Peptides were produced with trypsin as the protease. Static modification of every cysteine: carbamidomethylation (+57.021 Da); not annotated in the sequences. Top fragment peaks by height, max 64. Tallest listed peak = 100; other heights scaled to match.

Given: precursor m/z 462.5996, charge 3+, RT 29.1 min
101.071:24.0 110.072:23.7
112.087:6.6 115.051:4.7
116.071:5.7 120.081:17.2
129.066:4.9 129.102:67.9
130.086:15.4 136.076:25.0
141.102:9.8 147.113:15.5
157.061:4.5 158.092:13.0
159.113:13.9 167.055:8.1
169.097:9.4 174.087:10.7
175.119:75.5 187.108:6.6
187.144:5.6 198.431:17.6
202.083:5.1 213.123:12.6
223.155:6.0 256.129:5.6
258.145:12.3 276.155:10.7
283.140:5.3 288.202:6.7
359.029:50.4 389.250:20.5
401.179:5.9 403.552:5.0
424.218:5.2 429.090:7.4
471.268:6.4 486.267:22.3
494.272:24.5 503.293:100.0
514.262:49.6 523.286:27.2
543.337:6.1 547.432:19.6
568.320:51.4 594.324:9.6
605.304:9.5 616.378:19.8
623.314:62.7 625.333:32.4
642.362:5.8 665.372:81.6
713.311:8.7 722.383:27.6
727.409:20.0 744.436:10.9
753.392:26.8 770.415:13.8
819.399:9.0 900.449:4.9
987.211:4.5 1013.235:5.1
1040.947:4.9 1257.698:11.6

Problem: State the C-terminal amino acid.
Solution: Arginine, i.e. R.

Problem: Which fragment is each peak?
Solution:
- 175.12: y1
- 288.20: y2
- 389.25: y3
- 503.29: y4
- 616.38: y5
- 744.44: y6
- 1257.70: y10
- 642.36: b5
- 770.42: b6
- 158.09: y1-NH3
- 486.27: y4-NH3
- 727.41: y6-NH3
- 625.33: b5-NH3
- 753.39: b6-NH3
- 401.18: int RED
- 514.26: int LRED
- 101.07: immonium Q
- 112.09: immonium R-NH3

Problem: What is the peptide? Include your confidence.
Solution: KLREDQLNTLR
Match probability: 99%

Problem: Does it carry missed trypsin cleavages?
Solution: Cleavage did not occur after K1 and R3; the total is 2.

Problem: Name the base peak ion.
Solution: Ion y4 is the peak at m/z 503.293: the last 4 residues (NTLR), charge 1+.

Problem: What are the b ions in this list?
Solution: b5 and b6.